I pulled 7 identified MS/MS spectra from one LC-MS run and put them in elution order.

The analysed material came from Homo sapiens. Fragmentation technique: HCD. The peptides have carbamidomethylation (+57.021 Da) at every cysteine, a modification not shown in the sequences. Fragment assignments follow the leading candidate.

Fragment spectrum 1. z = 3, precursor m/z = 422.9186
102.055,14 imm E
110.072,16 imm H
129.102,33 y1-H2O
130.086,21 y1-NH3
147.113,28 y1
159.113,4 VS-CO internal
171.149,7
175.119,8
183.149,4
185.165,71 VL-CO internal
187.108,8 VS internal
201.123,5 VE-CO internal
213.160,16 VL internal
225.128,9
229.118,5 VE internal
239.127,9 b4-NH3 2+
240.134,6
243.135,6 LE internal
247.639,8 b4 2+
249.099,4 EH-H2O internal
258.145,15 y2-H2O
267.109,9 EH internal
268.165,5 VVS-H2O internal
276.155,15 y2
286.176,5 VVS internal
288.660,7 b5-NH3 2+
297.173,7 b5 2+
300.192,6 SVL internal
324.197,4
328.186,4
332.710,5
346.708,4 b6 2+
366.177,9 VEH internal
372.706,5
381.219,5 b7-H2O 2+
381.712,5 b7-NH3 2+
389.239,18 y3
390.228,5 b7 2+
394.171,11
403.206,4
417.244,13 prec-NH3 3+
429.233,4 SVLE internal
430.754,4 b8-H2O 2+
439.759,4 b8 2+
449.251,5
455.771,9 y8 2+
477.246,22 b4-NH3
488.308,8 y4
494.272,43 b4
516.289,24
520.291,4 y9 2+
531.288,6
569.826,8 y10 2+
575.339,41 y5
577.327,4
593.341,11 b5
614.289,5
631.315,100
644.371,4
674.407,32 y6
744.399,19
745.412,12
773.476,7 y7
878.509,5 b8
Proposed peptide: KVEHVVSVLEK (99%)
Matched intensity: 70%
Precursor neutral mass: 1265.734 Da
Residues the ladder does not order: none

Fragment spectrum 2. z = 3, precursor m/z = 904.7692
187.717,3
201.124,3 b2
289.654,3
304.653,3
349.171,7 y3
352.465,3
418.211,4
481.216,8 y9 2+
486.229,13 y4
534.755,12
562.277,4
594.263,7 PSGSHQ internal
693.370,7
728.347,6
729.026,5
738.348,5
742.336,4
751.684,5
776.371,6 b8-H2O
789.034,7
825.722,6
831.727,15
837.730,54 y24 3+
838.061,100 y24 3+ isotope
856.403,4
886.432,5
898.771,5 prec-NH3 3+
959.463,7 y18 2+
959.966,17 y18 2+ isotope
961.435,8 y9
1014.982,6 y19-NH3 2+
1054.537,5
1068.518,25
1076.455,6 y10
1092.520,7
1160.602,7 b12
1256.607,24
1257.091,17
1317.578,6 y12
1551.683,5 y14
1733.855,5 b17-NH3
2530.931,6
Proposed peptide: SLPSGSHQGPVIYAQLDHSGGHHSDK at M+1 (90%)
Matched intensity: 59%
Precursor neutral mass: 2711.286 Da (M+1 peak)
Residues the ladder does not order: S1-L2, P3-Q8, G9-I12, Y13-A14, Q15-L16, H18-H22, S24-K26

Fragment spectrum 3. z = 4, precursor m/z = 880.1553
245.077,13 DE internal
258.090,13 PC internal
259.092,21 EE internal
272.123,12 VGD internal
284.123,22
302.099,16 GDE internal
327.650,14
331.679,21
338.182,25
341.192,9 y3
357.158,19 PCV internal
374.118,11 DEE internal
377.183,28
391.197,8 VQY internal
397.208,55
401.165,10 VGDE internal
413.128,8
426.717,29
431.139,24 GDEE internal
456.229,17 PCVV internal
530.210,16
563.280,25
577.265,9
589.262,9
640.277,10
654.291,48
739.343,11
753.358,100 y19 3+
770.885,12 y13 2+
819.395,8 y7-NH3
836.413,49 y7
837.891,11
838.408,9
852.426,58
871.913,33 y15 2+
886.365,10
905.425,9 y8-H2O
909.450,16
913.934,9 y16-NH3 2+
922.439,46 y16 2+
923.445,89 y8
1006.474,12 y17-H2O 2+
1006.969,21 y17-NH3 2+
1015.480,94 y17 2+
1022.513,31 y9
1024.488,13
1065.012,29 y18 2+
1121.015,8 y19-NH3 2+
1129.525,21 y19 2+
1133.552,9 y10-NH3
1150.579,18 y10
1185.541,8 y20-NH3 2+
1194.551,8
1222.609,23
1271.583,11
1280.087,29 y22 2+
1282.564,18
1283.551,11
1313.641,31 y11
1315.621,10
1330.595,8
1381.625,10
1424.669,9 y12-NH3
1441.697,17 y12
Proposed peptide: [+43.0058]-M[+15.9949]EAIPCVVGDEEVWTSDVQYQVSPFNHGHK (90%)
Matched intensity: 61%
Precursor neutral mass: 3516.592 Da
Residues the ladder does not order: M1-V8, G9-E11, S16-D17, P24-H27, G28-K30

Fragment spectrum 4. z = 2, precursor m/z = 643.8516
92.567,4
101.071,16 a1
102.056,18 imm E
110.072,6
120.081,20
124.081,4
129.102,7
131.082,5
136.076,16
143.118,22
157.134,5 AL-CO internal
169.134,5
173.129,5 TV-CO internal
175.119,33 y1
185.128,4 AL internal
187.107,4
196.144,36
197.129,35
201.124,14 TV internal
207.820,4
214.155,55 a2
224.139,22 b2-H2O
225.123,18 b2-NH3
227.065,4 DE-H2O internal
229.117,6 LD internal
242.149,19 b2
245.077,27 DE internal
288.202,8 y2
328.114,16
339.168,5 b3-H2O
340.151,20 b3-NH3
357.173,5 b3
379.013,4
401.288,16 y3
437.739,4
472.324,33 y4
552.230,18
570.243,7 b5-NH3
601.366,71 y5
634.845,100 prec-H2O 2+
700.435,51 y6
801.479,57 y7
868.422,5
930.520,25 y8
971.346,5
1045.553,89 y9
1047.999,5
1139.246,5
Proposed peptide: QLDETVEALLR (99%)
Matched intensity: 76%
Precursor neutral mass: 1285.689 Da
Residues the ladder does not order: Q1-L2

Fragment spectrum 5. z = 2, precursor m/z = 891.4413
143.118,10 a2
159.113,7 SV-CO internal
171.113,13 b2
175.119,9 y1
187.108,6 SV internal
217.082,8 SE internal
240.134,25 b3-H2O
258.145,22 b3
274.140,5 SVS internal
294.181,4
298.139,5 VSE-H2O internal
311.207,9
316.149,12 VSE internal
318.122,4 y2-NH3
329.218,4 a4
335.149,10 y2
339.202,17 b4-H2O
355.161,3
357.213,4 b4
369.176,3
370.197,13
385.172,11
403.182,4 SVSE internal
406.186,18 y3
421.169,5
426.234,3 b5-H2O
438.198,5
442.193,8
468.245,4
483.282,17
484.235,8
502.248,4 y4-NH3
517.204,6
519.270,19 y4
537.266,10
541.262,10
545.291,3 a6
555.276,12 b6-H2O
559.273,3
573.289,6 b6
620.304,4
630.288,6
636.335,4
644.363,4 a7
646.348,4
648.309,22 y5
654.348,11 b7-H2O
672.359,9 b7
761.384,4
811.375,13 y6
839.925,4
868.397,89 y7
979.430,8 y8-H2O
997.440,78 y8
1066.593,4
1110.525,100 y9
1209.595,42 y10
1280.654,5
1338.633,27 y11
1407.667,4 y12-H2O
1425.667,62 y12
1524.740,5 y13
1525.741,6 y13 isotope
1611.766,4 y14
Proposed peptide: GLSVSEVIEGYEIACR (99%)
Matched intensity: 82%
Precursor neutral mass: 1780.868 Da
Residues the ladder does not order: G1-L2

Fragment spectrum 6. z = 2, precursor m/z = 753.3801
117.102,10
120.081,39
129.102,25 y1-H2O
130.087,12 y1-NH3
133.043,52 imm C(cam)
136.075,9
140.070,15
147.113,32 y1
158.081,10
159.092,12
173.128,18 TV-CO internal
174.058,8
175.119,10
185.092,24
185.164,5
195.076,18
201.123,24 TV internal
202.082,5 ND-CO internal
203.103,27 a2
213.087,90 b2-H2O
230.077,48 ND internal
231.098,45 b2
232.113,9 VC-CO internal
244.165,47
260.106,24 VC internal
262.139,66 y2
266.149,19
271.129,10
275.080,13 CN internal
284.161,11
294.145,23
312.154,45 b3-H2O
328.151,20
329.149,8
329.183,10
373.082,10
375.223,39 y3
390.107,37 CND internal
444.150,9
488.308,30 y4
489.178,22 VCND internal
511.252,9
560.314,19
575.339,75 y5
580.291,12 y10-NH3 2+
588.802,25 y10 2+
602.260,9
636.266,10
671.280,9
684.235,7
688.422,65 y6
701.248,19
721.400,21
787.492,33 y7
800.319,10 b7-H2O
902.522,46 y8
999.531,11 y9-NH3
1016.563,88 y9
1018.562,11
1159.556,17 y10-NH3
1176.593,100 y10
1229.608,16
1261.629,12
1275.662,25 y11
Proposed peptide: ETVCNDVLSLLDK (99%)
Matched intensity: 71%
Precursor neutral mass: 1504.746 Da
Residues the ladder does not order: E1-T2

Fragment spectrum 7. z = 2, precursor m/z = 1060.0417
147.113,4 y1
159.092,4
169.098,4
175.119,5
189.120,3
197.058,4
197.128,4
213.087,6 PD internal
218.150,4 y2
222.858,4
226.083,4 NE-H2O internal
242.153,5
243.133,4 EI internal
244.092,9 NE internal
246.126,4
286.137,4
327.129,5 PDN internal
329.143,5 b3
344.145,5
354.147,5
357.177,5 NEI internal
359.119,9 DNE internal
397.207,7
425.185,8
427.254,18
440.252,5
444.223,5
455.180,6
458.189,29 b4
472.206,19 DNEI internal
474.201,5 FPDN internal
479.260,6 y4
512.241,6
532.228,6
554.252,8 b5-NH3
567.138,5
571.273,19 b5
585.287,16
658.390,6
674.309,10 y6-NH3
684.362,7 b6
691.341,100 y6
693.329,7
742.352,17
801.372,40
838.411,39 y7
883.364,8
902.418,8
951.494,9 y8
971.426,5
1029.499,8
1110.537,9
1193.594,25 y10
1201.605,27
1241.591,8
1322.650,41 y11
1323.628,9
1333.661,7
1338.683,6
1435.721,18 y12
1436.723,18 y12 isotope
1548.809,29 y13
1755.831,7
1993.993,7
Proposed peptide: VDNEILLENQLFPDNFAK (99%)
Matched intensity: 58%
Precursor neutral mass: 2118.069 Da
Residues the ladder does not order: V1-N3, N9-Q10, P13-D14, N15-F16